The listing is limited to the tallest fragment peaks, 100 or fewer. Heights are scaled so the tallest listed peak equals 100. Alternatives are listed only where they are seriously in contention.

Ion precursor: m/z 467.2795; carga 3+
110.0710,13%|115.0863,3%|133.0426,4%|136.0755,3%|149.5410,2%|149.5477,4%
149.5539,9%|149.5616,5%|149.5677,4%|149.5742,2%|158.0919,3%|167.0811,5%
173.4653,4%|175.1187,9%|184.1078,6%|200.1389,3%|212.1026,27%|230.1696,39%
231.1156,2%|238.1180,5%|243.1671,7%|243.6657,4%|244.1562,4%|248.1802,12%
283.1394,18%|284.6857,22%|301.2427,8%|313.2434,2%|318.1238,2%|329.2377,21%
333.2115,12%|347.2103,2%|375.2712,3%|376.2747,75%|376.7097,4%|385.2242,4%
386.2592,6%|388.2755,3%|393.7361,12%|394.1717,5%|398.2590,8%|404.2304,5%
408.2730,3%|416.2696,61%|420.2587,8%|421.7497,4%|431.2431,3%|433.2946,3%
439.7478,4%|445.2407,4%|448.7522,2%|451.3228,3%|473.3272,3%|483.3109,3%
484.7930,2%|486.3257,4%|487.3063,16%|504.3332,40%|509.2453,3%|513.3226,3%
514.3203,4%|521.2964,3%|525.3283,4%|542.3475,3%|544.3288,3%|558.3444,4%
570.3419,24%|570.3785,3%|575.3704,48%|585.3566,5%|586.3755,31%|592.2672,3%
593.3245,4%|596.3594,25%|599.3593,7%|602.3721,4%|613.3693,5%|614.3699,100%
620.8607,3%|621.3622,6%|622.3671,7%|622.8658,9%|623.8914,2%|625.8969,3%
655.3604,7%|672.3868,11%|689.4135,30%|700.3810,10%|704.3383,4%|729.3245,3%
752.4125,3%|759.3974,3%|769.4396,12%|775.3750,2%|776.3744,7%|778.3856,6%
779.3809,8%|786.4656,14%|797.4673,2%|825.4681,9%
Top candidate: [TMT6plex]-VSPTPNAQK[TMT6plex]
Probability: 0.99
Could also be: none in contention
Mods: a TMT 6/10/11-plex tag on the N-terminus and a TMT 6/10/11-plex tag on K9
Explained intensity: 63%
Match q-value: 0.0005
Organism: Chaetomium thermophilum
Neutral mass: 1398.817 Da
Fragment annotation: 614.37 = b4; 376.27 = y1; 416.27 = b2; 575.37 = y3; 504.33 = y2; 230.17 = intact tag; 586.38 = a4; 689.41 = y4; 212.10 = internal-PN; 596.36 = b4-H2O; 329.24 = b1; 283.14 = internal-PNA; 487.31 = y2-NH3; 786.47 = y5; 393.74 = y5++; 769.44 = y5-NH3; 672.39 = y4-NH3; 825.47 = b6; 301.24 = a1; 398.26 = b2-H2O; 184.11 = internal-PN-CO; 244.16 = y2-NH3++; 385.22 = y5-NH3++; 558.34 = y3-NH3; 486.33 = y2-H2O; 513.32 = b3; 388.28 = a2; 797.47 = a6

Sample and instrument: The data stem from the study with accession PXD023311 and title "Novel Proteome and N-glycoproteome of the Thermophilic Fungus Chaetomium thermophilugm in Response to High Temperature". The biological source of the sample is Thermochaetoides thermophila. Conditions of this sample: strain: CGMCC 3.17990; material: mycelium; medium: CCM medium; time: 3 days growth; temperature: 30, 50 and 55 °C mixed in one TMT set; fraction: 13. The enzyme used for digestion was trypsin. The mass spectrometer used was Q Exactive Plus, with HCD as the fragmentation method.